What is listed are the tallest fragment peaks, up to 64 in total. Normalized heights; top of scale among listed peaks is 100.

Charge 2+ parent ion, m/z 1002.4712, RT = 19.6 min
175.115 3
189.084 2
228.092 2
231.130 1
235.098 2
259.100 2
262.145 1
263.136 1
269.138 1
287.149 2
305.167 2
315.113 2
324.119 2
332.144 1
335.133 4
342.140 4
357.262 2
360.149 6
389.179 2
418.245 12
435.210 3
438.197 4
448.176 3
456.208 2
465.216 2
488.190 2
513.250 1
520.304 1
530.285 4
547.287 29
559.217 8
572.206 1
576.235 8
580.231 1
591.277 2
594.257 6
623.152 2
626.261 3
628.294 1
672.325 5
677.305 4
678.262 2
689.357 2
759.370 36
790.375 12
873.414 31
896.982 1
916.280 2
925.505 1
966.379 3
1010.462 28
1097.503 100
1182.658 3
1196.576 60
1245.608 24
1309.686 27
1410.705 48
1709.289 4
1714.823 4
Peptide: TSGNYATLVSHNPDEGVSR, secure
Modifications: none
Calculated monoisotopic mass: 2002.9344 Da
Precursor mass error: -3.3 ppm
Intensity explained: 75%
Precursor neutral mass: 2002.928 Da
Residues whose order the peaks leave open: T1-N4, Y5-A6, T7-L8, P13-D14, G16-R19
Assigned peaks: {"342.14": "b(4)-H2O", "360.15": "b(4)", "418.25": "y(4)", "547.29": "y(5)", "594.26": "b(6)", "677.31": "b(7)-H2O", "759.37": "y(7)", "790.38": "b(8)-H2O", "873.41": "y(8)", "1010.46": "y(9)", "1097.50": "y(10)", "1196.58": "y(11)", "1245.61": "b(12)", "1410.71": "y(13)"}

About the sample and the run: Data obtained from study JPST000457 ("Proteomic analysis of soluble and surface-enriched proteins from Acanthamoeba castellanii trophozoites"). Conditions of this sample: organism: Acanthamoeba castellanii; material: trophozoite cells; method: SDS-PAGE gel bands, nanoESI LC-MS/MS. Protease used: trypsin.